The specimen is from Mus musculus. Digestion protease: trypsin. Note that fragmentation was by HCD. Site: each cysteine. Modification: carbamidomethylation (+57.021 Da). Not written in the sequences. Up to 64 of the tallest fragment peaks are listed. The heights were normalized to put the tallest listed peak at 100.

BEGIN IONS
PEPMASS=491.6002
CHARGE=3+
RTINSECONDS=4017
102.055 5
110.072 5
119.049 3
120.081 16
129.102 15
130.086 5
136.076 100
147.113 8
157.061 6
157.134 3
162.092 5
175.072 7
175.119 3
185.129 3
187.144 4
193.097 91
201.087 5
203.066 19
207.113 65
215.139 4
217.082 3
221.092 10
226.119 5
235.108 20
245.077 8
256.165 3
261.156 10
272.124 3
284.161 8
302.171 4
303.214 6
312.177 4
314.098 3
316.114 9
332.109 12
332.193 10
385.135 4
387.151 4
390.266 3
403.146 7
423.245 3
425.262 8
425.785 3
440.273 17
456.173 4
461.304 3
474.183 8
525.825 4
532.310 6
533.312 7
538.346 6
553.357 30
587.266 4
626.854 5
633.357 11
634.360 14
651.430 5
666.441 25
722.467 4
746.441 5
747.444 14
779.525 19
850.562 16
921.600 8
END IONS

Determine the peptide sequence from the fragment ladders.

Given a precursor m/z of 491.6002 and a charge of 3+, the neutral mass equals 1471.779 Da.

Beginning at water plus a proton (19.018), read the y ions from the C-terminus:
y1 147.113: +128.095 = K
y2 303.214: +156.101 = R
y3 440.273: +137.059 = H
y4 553.357: +113.084 = L/I
y5 666.441: +113.084 = L/I
y6 779.525: +113.084 = L/I
y7 850.562: +71.037 = A
y8 921.600: +71.038 = A
Going from the last y ion to the whole peptide (MH+): 551.19 = an open gap

So far the sequence reads <551.19>AALLLHRK, with masses in place of the unread parts. Read L as L or I.

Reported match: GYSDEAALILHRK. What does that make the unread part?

- GYSDE: calculated 551.186, observed 551.19
The whole peptide comes to 1471.778 Da, against 1471.779 measured.

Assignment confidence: confident, 99%
Annotation: 102.06 [imm. E] | 110.07 [imm. H] | 129.10 [y1-H2O] | 130.09 [y1-NH3] | 136.08 [imm. Y] | 147.11 [y1] | 157.13 [internal-AL-CO] | 175.07 [internal-SD-CO] | 185.13 [internal-AL] | 193.10 [a2] | 201.09 [internal-EA] | 203.07 [internal-SD] | 217.08 [internal-DE-CO] | 221.09 [b2] | 245.08 [internal-DE] | 256.17 [internal-AAL] | 272.12 [internal-EAA] | 303.21 [y2] | 314.10 [internal-SDE-H2O] | 316.11 [internal-DEA] | 332.11 [internal-SDE] | 387.15 [internal-DEAA] | 390.27 [y6++] | 403.15 [internal-SDEA] | 423.25 [y3-NH3] | 425.79 [y7++] | 440.27 [y3] | 461.30 [y8++] | 525.83 [y9++] | 553.36 [y4] | 626.85 [y11++] | 666.44 [y5] | 779.53 [y6] | 850.56 [y7] | 921.60 [y8]